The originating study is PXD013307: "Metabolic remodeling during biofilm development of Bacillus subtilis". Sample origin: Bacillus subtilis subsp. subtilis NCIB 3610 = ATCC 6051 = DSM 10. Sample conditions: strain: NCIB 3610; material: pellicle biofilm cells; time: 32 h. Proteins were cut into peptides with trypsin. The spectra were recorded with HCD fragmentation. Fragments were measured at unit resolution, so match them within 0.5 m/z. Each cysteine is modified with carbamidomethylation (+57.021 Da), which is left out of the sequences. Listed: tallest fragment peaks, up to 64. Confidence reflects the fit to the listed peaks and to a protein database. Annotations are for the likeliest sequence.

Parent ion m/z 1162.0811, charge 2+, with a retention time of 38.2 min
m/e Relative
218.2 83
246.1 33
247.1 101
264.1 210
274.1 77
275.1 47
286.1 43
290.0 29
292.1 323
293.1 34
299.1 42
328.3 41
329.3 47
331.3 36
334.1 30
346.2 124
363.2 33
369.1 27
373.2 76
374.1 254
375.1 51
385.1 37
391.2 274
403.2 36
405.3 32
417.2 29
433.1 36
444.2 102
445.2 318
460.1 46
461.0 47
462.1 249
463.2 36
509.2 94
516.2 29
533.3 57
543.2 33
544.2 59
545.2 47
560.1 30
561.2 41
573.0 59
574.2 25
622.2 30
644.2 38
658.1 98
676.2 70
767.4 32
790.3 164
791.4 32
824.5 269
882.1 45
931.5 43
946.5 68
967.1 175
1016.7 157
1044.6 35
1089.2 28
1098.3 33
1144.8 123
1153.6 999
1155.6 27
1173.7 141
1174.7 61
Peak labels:
218.2,y2 +AK
346.2,y3 +Q
509.2,y4 +Y
622.2,y5 +L
946.5,y8 +RPA
1173.7,y10 +NI
824.5,y15²⁺
931.5,y17²⁺ +VD
967.1,y18²⁺ +A
1016.7,y19²⁺ +V
292.1,b2 +QY
391.2,b3 +V
462.1,b4 +A
561.2,b5 +V
1155.6,y10-H2O
274.1,b2-H2O
373.2,b3-H2O
374.1,b3-NH3
444.2,b4-H2O
445.2,b4-NH3
543.2,b5-H2O
544.2,b5-NH3
264.1,a2
363.2,a3
533.3,a5
790.3,b8 or y7
375.1,b3-NH3 M+1
463.2,b4 M+1
1174.7,y10 M+1
Best hit: QYVAVDGGMNDNIRPALYQAK
Confidence: very strong
Elemental formula: C101H159N29O32S; Calculated monoisotopic mass: 2322.1427 Da; Mass error: +2.1 ppm; Cleavages seen: 11 of 20; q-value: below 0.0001; From protein: Diaminopimelate decarboxylase (lysA, P23630); Residues whose order the peaks leave open: Q1-Y2, G7-D11, N12-I13, R14-A16, A20-K21